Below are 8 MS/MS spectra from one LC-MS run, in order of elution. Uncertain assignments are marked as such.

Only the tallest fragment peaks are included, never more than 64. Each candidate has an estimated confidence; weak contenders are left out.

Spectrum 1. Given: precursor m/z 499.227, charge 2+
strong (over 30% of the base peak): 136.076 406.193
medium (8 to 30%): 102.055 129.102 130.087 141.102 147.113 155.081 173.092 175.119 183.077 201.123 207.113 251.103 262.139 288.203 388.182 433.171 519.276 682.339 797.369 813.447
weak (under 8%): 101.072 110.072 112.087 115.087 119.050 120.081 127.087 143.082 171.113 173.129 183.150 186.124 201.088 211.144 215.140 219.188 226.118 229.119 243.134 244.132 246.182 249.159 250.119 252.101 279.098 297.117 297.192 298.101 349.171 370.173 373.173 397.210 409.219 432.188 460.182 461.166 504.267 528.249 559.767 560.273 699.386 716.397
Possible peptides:
  EAN(deam)YIGSDK: 99%
Bonds covered: 7 of 8
Observed mass: 996.439 Da
What each peak is: 136.076 (Imm-Y); 406.193 (y4); 129.102 (y1-H2O); 519.276 (y5); 173.092 (a2); 147.113 (y1); 183.077 (b2-H2O); 102.055 (a1); 251.103 (N(deam)Y-CO internal); 682.339 (y6); 388.182 (y4-H2O); 262.139 (y2); 797.369 (y7); 130.087 (y1-NH3); 349.171 (y3); 461.166 (b4-H2O); 298.101 (b3-H2O); 201.088 (b2); 279.098 (N(deam)Y internal); 373.173 (IGSD internal); 244.132 (y2-H2O); 171.113 (IG internal)

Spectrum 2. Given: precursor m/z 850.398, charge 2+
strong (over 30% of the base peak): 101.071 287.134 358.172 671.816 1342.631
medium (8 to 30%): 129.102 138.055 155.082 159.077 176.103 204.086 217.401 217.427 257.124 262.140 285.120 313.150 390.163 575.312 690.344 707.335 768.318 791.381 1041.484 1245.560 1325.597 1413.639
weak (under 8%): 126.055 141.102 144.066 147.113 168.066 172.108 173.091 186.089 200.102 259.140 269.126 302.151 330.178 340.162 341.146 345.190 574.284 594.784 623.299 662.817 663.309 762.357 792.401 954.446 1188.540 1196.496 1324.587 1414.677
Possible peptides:
  TGQAPGFSYTDANKN(deam)K: 95%
Bonds covered: 12 of 15
Observed mass: 1698.781 Da
What each peak is: 287.134 (b3); 1342.631 (y12); 101.071 (Imm-Q); 358.172 (b4); 671.816 (y12++); 1041.484 (y9); 575.312 (y5); 159.077 (b2); 707.335 (y13++); 155.082 (PG internal); 129.102 (y1-H2O); 1413.639 (y13); 1325.597 (y12-NH3); 791.381 (y7); 1245.560 (y11); 262.140 (y2); 257.124 (GQA internal); 690.344 (y6); 172.108 (QA-CO internal); 340.162 (b4-H2O); 147.113 (y1); 186.089 (GQ internal); 200.102 (QA internal); 269.126 (b3-H2O); 663.309 (y12-NH3++); 954.446 (y8); 330.178 (a4); 1188.540 (y10); 762.357 (y14-H2O++); 341.146 (b4-NH3); 302.151 (PGF internal); 662.817 (y12-H2O++); 259.140 (a3); 594.784 (y10++); 623.299 (y11++)

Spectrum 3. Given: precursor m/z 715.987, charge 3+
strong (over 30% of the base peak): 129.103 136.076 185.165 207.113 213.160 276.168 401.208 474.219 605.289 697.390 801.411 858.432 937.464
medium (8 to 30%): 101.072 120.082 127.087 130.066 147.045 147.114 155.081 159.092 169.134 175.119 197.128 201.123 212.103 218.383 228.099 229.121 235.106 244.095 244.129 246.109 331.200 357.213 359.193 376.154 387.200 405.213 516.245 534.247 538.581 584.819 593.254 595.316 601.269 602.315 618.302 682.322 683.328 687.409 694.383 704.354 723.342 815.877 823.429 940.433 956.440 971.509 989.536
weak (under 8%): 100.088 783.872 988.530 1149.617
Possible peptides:
  AYKSELEEQLTPVAEETR + an iron(III) ion in place of three protons (+52.911 Da) (site open): 40%
  another sequence or form: 60%
Observed mass: 2144.939 Da
What each peak is: 801.411 (y7); 605.289 (y5); 207.113 (a2); 136.076 (Imm-Y); 401.208 (y7++); 276.168 (y2); 175.119 (y1); 704.354 (y6); 534.247 (y4); 235.106 (b2); 956.440 (y16++); 405.213 (y3); 101.072 (Imm-Q); 516.245 (y4-H2O); 387.200 (y3-H2O)

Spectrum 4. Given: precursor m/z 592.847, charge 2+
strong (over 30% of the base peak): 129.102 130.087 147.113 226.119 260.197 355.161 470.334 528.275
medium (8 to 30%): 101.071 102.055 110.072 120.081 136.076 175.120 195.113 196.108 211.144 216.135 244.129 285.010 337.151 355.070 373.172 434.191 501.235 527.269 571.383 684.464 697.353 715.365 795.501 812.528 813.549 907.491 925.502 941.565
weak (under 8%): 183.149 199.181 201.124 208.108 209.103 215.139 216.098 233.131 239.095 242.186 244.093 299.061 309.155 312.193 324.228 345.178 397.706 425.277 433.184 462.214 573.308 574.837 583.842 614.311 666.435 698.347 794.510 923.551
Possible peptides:
  (fo)-SKEQLTPLIK: 70%
  S(fo)KEQLTPLIK: 20%
The site of the modification is ambiguous.
Observed mass: 1183.679 Da
What each peak is (best match): 129.102 (y1-H2O); 147.113 (y1); 470.334 (y4); 226.119 (b2-H2O); 130.087 (y1-NH3); 260.197 (y2); 355.161 (b3-H2O); 571.383 (y5); 941.565 (y8); 373.172 (b3); 812.528 (y7); 684.464 (y6); 925.502 (b8); 697.353 (b6-H2O); 211.144 (PL internal); 501.235 (b4); 216.135 (a2); 715.365 (b6); 244.129 (b2); 795.501 (y7-NH3); 102.055 (Imm-E); 101.071 (Imm-Q); 907.491 (b8-H2O); 324.228 (PLI internal); 242.186 (y2-H2O); 183.149 (PL-CO internal); 614.311 (b5); 425.277 (LTPL internal); 397.706 (b7-H2O++); 794.510 (y7-H2O); 312.193 (LTP internal); 583.842 (precursor-H2O++); 215.139 (LT internal); 923.551 (y8-H2O); 345.178 (a3)

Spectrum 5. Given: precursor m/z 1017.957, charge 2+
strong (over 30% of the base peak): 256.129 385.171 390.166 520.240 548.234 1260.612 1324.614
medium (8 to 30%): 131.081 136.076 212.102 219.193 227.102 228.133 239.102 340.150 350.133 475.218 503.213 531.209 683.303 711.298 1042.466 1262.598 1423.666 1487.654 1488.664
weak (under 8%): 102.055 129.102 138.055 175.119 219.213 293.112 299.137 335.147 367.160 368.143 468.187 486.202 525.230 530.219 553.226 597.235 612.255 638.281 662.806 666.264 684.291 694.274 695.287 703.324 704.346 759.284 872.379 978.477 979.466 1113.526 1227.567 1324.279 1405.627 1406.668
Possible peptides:
  (cam)-TPEYYPNAGLIM(ox)NYC(cam)R: 55%
  another sequence or form: 45%
Observed mass: 2033.899 Da
What each peak is: 548.234 (b4); 1324.614 (y11); 1260.612 (y11-CH4SO); 256.129 (b2); 385.171 (b3); 390.166 (PEY internal); 520.240 (a4); 711.298 (b5); 683.303 (a5); 227.102 (PE internal); 131.081 (a1); 228.133 (a2); 1042.466 (y8); 1488.664 (y12 M+1); 212.102 (PN internal); 1487.654 (y12); 136.076 (Imm-Y); 1423.666 (b12); 662.806 (y11++); 175.119 (y1); 872.379 (y6); 978.477 (y8-CH4SO); 612.255 (y4); 553.226 (PEYY internal); 102.055 (Imm-E); 1227.567 (y10); 759.284 (y5); 1405.627 (b12-H2O); 530.219 (b4-H2O); 293.112 (EY internal); 335.147 (y2); 1113.526 (y9); 367.160 (b3-H2O); 695.287 (y5-CH4SO)

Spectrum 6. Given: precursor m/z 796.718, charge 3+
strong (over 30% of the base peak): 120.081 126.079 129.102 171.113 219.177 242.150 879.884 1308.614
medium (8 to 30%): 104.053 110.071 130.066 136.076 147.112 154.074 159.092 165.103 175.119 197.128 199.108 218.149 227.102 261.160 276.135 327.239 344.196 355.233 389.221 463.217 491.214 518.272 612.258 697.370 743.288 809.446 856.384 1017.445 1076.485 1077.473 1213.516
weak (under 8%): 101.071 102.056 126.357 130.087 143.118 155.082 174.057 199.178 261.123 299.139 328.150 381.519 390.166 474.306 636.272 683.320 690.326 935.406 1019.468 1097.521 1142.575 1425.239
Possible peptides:
  LGALFQPDSFVHGNSGAGN(deam)NWAK: 85%
  LGALFQPDSFVHGN(deam)SGAGNNWAK: 5%
The site of the modification is ambiguous.
Bonds covered: 11 of 22
Observed mass: 2387.132 Da
What each peak is (best match): 242.150 (b3); 171.113 (b2); 120.081 (Imm-F); 129.102 (y1-H2O); 879.884 (y17++); 276.135 (FQ internal); 518.272 (y4); 327.239 (a4); 1213.516 (y12); 147.112 (y1); 389.221 (LFQ internal); 1076.485 (y11); 1017.445 (y19++); 159.092 (Imm-W); 218.149 (y2); 355.233 (b4); 110.071 (Imm-H); 261.160 (LF internal); 1077.473 (b21-NH3++); 101.071 (Imm-Q); 130.087 (y1-NH3); 935.406 (y18-NH3++); 1019.468 (y10); 690.326 (y6); 143.118 (a2)

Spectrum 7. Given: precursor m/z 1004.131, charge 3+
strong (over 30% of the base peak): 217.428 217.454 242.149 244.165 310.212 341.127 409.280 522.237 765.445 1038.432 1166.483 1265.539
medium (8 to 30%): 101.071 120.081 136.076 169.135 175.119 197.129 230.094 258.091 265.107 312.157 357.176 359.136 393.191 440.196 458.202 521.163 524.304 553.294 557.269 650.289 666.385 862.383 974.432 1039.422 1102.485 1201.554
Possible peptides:
  LQDPVLVSC(cam)DSAPC(cam)TVVQC(cam)DLQEM(ox)AR via the M+3 peak: 90%
Bonds covered: 12 of 25
Observed mass: 3009.371 Da (M+3 peak)
What each peak is: 765.445 (b7); 1038.432 (y8); 1166.483 (y9); 310.212 (PVL internal); 409.280 (PVLV internal); 341.127 (PC(cam)T-H2O internal); 522.237 (y4); 1265.539 (y10); 242.149 (b2); 357.176 (b3); 175.119 (y1); 553.294 (b5); 197.129 (PV internal); 258.091 (PC(cam) internal); 1102.485 (y9-CH4SO); 650.289 (y5); 359.136 (PC(cam)T internal); 1201.554 (y10-CH4SO); 230.094 (PC(cam)-CO internal); 557.269 (PC(cam)TVV internal); 974.432 (y8-CH4SO); 169.135 (PV-CO internal); 458.202 (PC(cam)TV internal); 393.191 (y3); 666.385 (b6); 101.071 (Imm-Q)

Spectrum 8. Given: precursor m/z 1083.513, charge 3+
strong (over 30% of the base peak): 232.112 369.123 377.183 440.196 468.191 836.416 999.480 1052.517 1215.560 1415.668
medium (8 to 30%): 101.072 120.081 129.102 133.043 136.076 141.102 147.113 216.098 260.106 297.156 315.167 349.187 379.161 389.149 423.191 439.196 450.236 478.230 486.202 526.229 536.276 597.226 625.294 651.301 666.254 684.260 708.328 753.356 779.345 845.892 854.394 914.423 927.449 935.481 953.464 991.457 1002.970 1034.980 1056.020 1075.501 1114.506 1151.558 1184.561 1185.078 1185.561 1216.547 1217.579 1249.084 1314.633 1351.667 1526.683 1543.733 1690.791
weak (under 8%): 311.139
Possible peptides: none found
Observed mass: 3247.517 Da

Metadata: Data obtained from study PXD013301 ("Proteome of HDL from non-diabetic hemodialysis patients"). The sample was sourced from Homo sapiens. The study characterises the protein composition of HDL particles isolated from plasma of non-diabetic hemodialysis patients and compares it with HDL from healthy potential kidney donors. Label-free quantification identifies HDL proteins that are more or less abundant in hemodialysis patients. Recorded for this sample: material: HDL from plasma; clinical group: healthy control (potential kidney donor). Cleavage enzyme: trypsin. Acquisition was done on Q Exactive.